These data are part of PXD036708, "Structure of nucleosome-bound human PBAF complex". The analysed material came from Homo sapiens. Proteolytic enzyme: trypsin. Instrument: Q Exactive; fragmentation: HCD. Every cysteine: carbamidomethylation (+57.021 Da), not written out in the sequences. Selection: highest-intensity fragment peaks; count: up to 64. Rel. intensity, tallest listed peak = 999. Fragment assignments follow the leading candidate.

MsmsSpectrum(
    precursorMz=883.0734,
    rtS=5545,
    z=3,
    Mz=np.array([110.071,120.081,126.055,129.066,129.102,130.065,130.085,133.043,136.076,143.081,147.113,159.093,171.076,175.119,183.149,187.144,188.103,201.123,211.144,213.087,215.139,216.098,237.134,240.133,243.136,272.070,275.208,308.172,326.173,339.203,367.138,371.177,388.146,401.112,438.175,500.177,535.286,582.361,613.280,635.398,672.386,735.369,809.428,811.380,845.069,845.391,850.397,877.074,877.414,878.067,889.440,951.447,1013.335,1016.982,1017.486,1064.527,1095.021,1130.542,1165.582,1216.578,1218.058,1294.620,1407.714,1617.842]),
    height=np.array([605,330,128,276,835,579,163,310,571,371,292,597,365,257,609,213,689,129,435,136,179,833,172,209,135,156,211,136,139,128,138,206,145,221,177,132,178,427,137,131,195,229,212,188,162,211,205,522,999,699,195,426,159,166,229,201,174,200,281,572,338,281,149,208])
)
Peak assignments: y1 +K = 147.113 | y2 +K = 275.208 | y4 +ME = 535.286 | y6 +AE = 735.369 | y7 +D = 850.397 | y8 +T = 951.447 | y9 +L = 1064.527 | y10 +T = 1165.582 | y11 +E = 1294.620 | y12 +L = 1407.714 | y14 +PL = 1617.842 | y14 2+ = 809.428 | y15 2+ +C = 889.440 | y18 2+ +D[Dehydrated]QW = 1095.021 | y19 2+ +A = 1130.542 | y21 2+ +GD = 1216.578 | y21 3+ = 811.380 | b2 +NT = 216.098 | b4 +GD = 388.146 | y1-H2O = 129.102 | y1-NH3 = 130.085 | b9-NH3 = 1013.335 | a2 = 188.103 | p-H2O 3+ = 877.074 | int. CPL = 371.177 | immonium C(cam) = 133.043 | immonium W = 159.093 | p-H2O 3+ 13C = 877.414
Putative peptide: NTGDAD[Dehydrated]QWCPLLETLTDAEMEKK
Conf.: 85%
PTMs: dehydration on D6
Chemical formula: C112H175N29O41S2
Monoisotopic mass: 2646.1942 Da
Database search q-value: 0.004
Taxon: Homo sapiens
Observed mass: 2646.198 Da
Residues whose order the peaks leave open: N1-T2, G3-D4, D6-W8, P10-L11, A18-E19, M20-E21